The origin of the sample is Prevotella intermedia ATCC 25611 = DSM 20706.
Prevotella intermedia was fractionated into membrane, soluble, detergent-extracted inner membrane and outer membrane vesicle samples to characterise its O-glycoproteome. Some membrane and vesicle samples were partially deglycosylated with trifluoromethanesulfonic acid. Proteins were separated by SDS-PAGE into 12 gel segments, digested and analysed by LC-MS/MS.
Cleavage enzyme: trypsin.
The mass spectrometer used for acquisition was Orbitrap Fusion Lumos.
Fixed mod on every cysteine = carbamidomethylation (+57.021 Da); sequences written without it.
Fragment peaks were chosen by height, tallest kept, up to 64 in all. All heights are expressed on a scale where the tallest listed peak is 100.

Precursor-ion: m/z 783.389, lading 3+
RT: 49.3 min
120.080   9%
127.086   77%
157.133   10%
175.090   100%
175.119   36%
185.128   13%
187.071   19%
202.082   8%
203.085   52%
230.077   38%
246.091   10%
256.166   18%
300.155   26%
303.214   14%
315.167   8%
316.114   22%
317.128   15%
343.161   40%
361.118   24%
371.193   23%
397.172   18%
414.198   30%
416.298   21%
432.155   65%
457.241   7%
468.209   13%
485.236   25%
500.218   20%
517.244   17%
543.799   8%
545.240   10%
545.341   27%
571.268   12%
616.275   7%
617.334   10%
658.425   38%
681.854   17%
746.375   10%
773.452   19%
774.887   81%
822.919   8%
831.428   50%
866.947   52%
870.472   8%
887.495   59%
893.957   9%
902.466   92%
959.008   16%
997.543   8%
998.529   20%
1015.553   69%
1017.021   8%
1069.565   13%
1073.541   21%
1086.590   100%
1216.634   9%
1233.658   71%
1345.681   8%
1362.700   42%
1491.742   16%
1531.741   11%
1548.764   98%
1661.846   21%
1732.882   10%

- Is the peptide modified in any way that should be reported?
  None.

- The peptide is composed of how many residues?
  Its length is 21 residues.

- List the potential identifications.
  AMNDIAAIGEEFAQNDIELKR (0.99)

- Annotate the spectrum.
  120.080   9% [imm. F]
127.086   77% [?]
157.133   10% [IA-CO internal]
175.090   100% [a2]
175.119   36% [y1]
185.128   13% [IA internal]
187.071   19% [GE internal]
202.082   8% [ND-CO internal]
203.085   52% [b2]
230.077   38% [ND internal]
246.091   10% [MN internal]
256.166   18% [IAA internal]
300.155   26% [DIA internal]
303.214   14% [y2]
315.167   8% [?]
316.114   22% [GEE internal]
317.128   15% [b3]
343.161   40% [NDI internal]
361.118   24% [MND internal]
371.193   23% [DIAA internal]
397.172   18% [?]
414.198   30% [NDIA internal]
416.298   21% [y3]
432.155   65% [b4]
457.241   7% [?]
468.209   13% [?]
485.236   25% [?]
500.218   20% [?]
517.244   17% [a5]
543.799   8% [y9^2]
545.240   10% [b5]
545.341   27% [y4]
571.268   12% [?]
616.275   7% [b6]
617.334   10% [y10^2]
658.425   38% [y5]
681.854   17% [y11^2]
746.375   10% [y12^2]
773.452   19% [y6]
774.887   81% [y13^2]
822.919   8% [y14-NH3^2]
831.428   50% [y14^2]
866.947   52% [y15^2]
870.472   8% [y7-NH3]
887.495   59% [y7]
893.957   9% [y16-NH3^2]
902.466   92% [y16^2]
959.008   16% [y17^2]
997.543   8% [y8-H2O]
998.529   20% [y8-NH3]
1015.553   69% [y8]
1017.021   8% [?]
1069.565   13% [y9-NH3]
1073.541   21% [y19^2]
1086.590   100% [y9]
1216.634   9% [y10-NH3]
1233.658   71% [y10]
1345.681   8% [y11-NH3]
1362.700   42% [y11]
1491.742   16% [y12]
1531.741   11% [y13-NH3]
1548.764   98% [y13]
1661.846   21% [y14]
1732.882   10% [y15]

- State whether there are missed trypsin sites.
  1 found, after K20.

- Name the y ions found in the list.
  y1, y2, y3, y4, y5, y6, y7, y8, y9, y10, y11, y12, y13, y14, y15, y16, y17 and y19.

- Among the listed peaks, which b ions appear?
  b2, b3, b4, b5 and b6.

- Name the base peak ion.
  Peak at m/z 1086.590, assigned y9: the last 9 residues (AQNDIELKR), charge 1+.